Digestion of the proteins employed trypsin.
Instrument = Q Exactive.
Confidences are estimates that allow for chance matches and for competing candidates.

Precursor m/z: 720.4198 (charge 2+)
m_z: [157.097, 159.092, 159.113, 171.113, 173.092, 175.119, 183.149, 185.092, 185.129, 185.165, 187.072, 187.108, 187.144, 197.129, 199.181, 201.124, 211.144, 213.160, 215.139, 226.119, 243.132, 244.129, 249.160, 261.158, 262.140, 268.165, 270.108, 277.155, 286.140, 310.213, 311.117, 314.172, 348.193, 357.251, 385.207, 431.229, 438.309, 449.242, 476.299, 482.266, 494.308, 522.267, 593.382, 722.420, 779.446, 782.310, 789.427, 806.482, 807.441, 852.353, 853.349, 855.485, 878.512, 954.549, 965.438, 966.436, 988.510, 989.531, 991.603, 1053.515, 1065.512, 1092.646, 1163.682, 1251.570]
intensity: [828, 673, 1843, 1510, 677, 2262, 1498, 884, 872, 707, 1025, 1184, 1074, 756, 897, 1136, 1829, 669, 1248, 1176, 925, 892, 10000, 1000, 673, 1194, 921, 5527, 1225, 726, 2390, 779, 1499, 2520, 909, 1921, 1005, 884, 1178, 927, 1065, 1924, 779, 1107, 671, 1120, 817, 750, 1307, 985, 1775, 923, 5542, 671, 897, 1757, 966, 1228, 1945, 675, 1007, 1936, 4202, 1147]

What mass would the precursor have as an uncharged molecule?
From (m/z − 1.00728) × 2 we get 1438.825 Da.

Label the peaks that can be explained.
GV internal at 157.097 | LG internal at 171.113 | AT internal at 173.092 | PL-28 internal at 183.149 | IA internal at 185.129 | TL-28 internal at 187.144 | TL-18 internal at 197.129 | PL internal at 211.144 | TL internal at 215.139 | a2 at 249.160 | b2 at 277.155 | GVE internal at 286.140 | b3 at 348.193 | y3 at 357.251 | GVEV internal at 385.207 | b4-18 at 431.229 | b4 at 449.242 | y4-18 at 476.299 | y4 at 494.308 | y5 at 593.382 | y6 at 722.420 | y8 at 878.512 | y9 at 991.603 | y10 at 1092.646 | y11 at 1163.682

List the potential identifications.
- YIATLGVEVHPLK (almost certain)